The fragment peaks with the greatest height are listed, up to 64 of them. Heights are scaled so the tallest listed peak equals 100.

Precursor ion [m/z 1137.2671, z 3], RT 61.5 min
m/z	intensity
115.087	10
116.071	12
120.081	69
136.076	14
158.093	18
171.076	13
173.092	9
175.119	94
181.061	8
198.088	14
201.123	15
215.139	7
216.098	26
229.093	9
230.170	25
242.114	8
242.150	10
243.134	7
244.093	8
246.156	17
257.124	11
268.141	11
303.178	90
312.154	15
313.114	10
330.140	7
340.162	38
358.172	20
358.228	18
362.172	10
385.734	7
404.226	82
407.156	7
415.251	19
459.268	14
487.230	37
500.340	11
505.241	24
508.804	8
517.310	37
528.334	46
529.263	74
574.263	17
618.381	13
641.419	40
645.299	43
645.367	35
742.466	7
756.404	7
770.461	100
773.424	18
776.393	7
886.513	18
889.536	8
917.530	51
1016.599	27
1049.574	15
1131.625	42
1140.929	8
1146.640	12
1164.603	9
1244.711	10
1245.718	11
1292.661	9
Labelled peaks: [(175.119, "y1"), (246.156, "y2"), (303.178, "y3"), (404.226, "y4"), (517.310, "y5"), (645.367, "y6"), (773.424, "y7"), (886.513, "y8"), (1049.574, "y9"), (1164.603, "y10"), (1292.661, "y11"), (358.228, "b1"), (415.251, "b2"), (528.334, "b3"), (641.419, "b4"), (770.461, "b5"), (917.530, "b6"), (1016.599, "b7"), (1131.625, "b8"), (1244.711, "b9"), (158.093, "y1-NH3"), (756.404, "y7-NH3"), (500.340, "a3"), (742.466, "a5"), (889.536, "a6"), (173.092, "int. TA"), (198.088, "int. TN-H2O"), (215.139, "int. IT"), (216.098, "int. TN"), (229.093, "int. NN"), (242.150, "int. IQ"), (243.134, "int. LE"), (244.093, "int. QD"), (257.124, "int. QQ"), (330.140, "int. TNN"), (362.172, "int. FVD"), (407.156, "int. QDY"), (120.081, "F immonium"), (136.076, "Y immonium"), (230.170, "cleaved tag"), (1245.718, "b9 M+1")]
Shortlist:
- (+229.16)-QGLLEFVDITATNNTSAIQDYLQQLTGAR, probability 0.99
PTMs: a TMT 6/10/11-plex tag on the N-terminus | Molecular formula: C146[13C]4H242N39[15N]O50 | Calculated monoisotopic mass: 3408.7728 Da | Precursor error: +2.0 ppm | Share of listed intensity explained: 72% | Bond coverage: 20 of 28 | Residues the ladder does not order: T10-I18

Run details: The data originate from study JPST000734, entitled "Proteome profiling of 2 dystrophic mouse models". Species of origin: Mus musculus. Experimental condition: strain: C57BL/6 background; material: tibialis anterior muscle; health: mixed: healthy and Duchenne muscular dystrophy models; multiplexed genotypes: wild type, mdx, mdx52 (3 mice each); fraction: IEF fraction 14. The protease here was trypsin. MS/MS on Q Exactive, fragmentation by HCD.